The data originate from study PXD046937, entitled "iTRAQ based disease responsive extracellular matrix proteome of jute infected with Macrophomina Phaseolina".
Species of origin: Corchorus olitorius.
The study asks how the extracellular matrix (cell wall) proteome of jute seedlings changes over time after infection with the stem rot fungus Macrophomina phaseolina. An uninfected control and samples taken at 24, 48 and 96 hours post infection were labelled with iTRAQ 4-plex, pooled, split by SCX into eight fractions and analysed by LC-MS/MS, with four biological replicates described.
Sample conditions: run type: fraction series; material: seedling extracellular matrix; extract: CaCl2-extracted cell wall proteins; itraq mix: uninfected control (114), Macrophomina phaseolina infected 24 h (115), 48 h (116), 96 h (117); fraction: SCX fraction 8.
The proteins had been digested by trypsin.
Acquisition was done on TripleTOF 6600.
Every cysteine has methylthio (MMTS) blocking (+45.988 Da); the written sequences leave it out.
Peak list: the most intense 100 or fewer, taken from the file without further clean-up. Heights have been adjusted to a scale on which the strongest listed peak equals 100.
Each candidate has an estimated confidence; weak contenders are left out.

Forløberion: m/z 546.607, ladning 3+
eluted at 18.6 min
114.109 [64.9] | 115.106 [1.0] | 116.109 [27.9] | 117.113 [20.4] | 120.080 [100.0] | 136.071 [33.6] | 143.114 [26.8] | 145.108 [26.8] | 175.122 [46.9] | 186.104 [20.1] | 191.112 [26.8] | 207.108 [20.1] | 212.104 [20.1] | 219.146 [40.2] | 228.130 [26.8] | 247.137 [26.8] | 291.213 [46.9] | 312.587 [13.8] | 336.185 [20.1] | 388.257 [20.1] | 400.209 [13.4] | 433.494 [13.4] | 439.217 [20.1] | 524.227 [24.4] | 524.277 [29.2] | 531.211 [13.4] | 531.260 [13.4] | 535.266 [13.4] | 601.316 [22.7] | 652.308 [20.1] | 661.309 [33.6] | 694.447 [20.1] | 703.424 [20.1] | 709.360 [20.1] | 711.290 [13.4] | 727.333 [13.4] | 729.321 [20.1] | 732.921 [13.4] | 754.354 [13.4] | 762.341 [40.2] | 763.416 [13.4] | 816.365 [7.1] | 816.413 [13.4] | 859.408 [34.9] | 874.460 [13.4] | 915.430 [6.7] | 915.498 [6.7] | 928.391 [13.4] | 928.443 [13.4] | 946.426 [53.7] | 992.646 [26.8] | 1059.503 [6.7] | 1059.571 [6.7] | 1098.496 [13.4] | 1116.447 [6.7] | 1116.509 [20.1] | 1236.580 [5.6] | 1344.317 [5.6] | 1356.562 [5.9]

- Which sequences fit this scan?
  VFFQGISPTHYEGR
Reliability: confident, 99%

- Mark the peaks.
  imm(F) = 120.080 | imm(Y) = 136.071 | y1 = 175.122 | a2 = 219.146 | b2 = 247.137 | y4 = 524.227 | internal-THYE = 531.211 | y5 = 661.309 | y6 = 762.341 | y7 = 859.408 | y8-H2O = 928.443 | y8 = 946.426 | y9 = 1059.503 | y10-H2O = 1098.496 | y10 = 1116.509

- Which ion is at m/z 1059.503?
  The peak at m/z 1059.503 is the ion y9, which here means the last 9 residues (ISPTHYEGR), charge 1+.

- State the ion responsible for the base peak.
  m/z 120.080 represents imm(F), namely the immonium ion of phenylalanine.